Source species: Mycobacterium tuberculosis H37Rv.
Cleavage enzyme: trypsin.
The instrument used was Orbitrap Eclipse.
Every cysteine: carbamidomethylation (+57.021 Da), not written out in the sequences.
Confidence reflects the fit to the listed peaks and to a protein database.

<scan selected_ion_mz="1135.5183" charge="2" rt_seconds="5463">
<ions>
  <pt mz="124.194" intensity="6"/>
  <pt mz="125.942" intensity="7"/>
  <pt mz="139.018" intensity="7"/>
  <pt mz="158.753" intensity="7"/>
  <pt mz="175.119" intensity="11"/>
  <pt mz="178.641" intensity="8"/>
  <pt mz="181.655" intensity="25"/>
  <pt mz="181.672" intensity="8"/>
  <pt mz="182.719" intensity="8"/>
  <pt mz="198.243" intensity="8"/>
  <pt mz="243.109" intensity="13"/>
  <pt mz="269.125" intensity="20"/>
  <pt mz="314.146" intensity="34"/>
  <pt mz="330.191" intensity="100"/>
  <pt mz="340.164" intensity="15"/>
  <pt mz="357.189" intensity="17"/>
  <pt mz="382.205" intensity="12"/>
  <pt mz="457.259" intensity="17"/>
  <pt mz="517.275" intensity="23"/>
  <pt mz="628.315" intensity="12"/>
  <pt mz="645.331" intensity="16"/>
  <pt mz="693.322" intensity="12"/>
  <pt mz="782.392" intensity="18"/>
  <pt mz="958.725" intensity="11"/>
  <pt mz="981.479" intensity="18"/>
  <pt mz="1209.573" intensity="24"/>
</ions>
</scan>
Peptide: AGGGAALGGGGM(ox)GMPMGAAHQGQGGAK
Probability: 0.45
Other possibilities: AGGGAALGGGGMGM(ox)PMGAAHQGQGGAK (0.45)
From protein: ESX-1 secretion-associated protein EspB (espB, P9WJD9)
Taxon: Mycobacterium tuberculosis
Observed mass: 2269.022 Da
Peak assignments under the best match: 243.109 b(4); 314.146 b(5); 517.275 y(6); 628.315 y(7)-NH3; 645.331 y(7); 782.392 y(8); 981.479 y(11); 1209.573 y(13)